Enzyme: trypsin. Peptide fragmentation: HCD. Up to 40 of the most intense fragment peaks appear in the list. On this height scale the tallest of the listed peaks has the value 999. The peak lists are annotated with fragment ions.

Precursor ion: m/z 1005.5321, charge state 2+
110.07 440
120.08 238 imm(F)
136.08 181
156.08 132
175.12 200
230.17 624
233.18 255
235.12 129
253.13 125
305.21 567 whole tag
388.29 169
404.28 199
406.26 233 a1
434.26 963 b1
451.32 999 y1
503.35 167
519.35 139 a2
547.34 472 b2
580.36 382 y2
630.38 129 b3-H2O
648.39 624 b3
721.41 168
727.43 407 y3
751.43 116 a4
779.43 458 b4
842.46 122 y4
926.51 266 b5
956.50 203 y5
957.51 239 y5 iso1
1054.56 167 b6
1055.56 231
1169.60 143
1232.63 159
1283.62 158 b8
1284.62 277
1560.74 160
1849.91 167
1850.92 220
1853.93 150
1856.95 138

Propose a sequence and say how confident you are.
[+304.2071]-ELTMFQNDFEK[+304.2071]
Probability: 99%
Other candidates: -

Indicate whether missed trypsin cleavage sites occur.
Missed sites: 0.

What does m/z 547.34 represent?
Ion: b2. m/z: 547.34. Corresponds to the first 2 residues (EL), charge 1+.

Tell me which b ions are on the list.
b1, b2, b3, b4, b5, b6 and b8.